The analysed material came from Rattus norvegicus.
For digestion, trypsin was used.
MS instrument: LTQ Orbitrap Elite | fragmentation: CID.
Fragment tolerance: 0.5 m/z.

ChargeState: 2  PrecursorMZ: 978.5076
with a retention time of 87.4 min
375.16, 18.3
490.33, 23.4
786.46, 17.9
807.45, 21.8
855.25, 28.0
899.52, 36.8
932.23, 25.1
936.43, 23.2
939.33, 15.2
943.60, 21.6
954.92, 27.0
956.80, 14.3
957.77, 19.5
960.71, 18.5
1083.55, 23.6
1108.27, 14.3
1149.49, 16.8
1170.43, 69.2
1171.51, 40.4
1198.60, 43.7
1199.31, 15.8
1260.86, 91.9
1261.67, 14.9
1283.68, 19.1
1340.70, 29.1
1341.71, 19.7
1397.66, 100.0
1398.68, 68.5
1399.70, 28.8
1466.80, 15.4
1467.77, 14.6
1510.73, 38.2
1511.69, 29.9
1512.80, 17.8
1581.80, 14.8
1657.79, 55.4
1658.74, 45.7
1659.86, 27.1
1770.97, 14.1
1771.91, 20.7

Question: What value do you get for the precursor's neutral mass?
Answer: Taking the proton mass 1.00728 off the m/z and then multiplying by 2 gives 1955.001 Da.

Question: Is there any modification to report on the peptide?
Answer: Yes (carbamidomethylation on the N-terminus).

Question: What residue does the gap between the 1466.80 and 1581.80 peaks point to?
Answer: That is a gap of 115.00, so it matches aspartate (D) (residue mass 115.03).

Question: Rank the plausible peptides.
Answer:
1. [+57.0215]-KLFIGGLSFETTDDSLR - highly likely

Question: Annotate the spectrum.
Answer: [(375.16, "y3"), (490.33, "y4"), (786.46, "b7"), (807.45, "y7"), (936.43, "y8"), (1083.55, "y9"), (1149.49, "b10"), (1170.43, "y10"), (1171.51, "y10 M+1"), (1283.68, "y11"), (1340.70, "y12"), (1341.71, "y12 M+1"), (1397.66, "y13"), (1398.68, "y13 M+1"), (1466.80, "b13"), (1467.77, "b13 M+1"), (1510.73, "y14"), (1511.69, "y14 M+1"), (1581.80, "b14"), (1657.79, "y15"), (1658.74, "y15 M+1"), (1770.97, "y16")]

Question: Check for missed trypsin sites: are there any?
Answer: The peptide has 1, after K1.

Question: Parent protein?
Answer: Heterogeneous nuclear ribonucleoprotein A3 (Hnrnpa3, Q6URK4), residues 36 to 52 (shared; other genes: 5).

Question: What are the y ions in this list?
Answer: y3, y4, y7, y8, y9, y10, y11, y12, y13, y14, y15 and y16.

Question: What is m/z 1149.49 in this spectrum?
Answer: m/z 1149.49 is identified as b10, representing the first 10 residues (KLFIGGLSFE), charge 1+.